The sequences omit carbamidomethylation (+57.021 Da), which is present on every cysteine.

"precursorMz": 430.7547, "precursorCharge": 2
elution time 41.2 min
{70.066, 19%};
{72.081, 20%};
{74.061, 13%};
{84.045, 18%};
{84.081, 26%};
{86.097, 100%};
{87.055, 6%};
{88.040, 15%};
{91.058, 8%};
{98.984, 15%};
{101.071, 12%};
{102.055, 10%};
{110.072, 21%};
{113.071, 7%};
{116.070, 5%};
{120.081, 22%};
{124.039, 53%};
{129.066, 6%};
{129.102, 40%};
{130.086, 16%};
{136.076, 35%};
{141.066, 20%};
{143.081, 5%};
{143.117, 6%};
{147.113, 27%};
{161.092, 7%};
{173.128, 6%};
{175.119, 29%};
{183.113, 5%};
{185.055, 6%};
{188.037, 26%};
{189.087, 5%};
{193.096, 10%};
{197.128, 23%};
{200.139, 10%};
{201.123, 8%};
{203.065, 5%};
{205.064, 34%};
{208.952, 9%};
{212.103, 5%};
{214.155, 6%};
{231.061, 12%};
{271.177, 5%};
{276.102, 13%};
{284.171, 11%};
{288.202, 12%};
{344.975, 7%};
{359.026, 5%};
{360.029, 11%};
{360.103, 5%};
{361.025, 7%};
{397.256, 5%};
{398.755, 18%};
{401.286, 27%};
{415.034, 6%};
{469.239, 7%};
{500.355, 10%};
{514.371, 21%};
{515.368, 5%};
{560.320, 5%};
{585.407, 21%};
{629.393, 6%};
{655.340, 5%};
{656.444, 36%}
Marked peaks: 175.12: y1; 288.20: y2; 401.29: y3; 514.37: y4; 585.41: y5; 656.44: y6; 205.06: b2; 276.10: b3; 271.18: y2-NH3; 141.07: b2-CH4SO; 212.10: b3-CH4SO; 398.76: parent-CH4SO(2+); 86.10: Imm-L/I
Interpretation: GM(ox)AAILLR
Match probability: 99%
Modifications: oxidation on M2; Elemental formula: C37H69N11O10S; Calculated mass: 859.4950 Da; Explained intensity: 35%; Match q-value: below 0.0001; Protein match: TOG domain-containing protein (100114314, A0A7M7G908); Measured neutral mass: 859.495 Da; Residues the ladder does not order: G1-M2

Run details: The material is from Nasonia vitripennis. Digestion: trypsin. Spectra from Q Exactive HF.